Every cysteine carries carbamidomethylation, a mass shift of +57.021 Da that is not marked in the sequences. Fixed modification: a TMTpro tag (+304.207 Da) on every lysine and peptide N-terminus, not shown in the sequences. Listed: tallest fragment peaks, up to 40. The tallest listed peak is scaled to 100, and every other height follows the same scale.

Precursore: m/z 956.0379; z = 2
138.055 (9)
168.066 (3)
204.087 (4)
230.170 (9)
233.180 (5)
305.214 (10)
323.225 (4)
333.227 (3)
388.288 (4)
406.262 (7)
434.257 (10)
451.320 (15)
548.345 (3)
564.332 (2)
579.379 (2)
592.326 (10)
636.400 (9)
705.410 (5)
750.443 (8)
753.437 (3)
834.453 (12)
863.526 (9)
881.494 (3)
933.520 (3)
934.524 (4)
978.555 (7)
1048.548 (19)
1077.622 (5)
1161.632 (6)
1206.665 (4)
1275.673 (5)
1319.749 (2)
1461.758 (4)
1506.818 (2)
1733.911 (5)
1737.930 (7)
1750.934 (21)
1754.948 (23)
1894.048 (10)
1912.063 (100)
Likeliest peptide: TGEIEVDINGQK (99%)
Molecular formula: C70[13C]14H141N17[15N]4O28; Theoretical neutral mass: 1910.0606 Da; Precursor mass error: +0.3 ppm; Bond coverage: 10 of 11; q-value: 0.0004; Protein match: Plexin-B2 (LOC103064452, A0A9F3QTY3); Position in protein: 32-43; Organism: Python bivittatus; Neutral mass: 1910.061 Da
Fragment annotation: 305.214 whole tag | 406.262 b1 | 451.320 y1 | 564.332 a3 | 579.379 y2 | 592.326 b3 | 636.400 y3 | 705.410 b4 | 750.443 y4 | 834.453 b5 | 863.526 y5 | 933.520 b6 | 978.555 y6 | 1048.548 b7 | 1077.622 y7 | 1161.632 b8 | 1206.665 y8 | 1275.673 b9 | 1319.749 y9

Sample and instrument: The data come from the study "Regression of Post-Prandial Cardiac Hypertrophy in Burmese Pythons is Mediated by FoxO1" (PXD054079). The sample was prepared from Python bivittatus. The sample: material: heart ventricle tissue; mixed: pooled feeding timepoints (TMT multiplex). Digestion: trypsin. Measurements were performed with Q Exactive HF-X as the instrument. Processing: isotope clusters collapsed and converted to charge 1; other peaks left as measured.